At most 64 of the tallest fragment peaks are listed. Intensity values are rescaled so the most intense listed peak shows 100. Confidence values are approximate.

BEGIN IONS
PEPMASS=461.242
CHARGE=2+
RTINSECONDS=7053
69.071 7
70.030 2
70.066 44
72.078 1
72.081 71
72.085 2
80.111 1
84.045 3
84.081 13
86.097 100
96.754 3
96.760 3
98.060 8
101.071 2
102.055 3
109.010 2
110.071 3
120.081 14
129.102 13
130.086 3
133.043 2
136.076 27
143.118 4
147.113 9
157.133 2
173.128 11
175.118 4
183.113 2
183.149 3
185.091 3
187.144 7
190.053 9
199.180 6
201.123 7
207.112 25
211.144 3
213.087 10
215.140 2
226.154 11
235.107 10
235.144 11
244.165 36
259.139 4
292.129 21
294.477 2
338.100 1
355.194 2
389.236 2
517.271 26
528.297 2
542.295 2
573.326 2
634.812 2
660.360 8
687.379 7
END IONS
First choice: SFGLPSTGR (likely)
Measured neutral mass: 920.469 Da
Fragment matches:
y1 +R	175.118
y5	517.271
y5++	259.139
y7 +GL	687.379
b2 +SF	235.107
b3 +G	292.129
a2	207.112
int. LP-CO	183.149
int. PS	185.091
int. LP	211.144
int. GLPS	355.194
imm. P	70.066
imm. L/I	86.097
imm. F	120.081

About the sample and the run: This one is from Trichoplax sp. H2. Recorded for this sample: material: whole animals. Peptides were generated by digestion with trypsin. The instrument was Q Exactive, and the fragmentation method was HCD.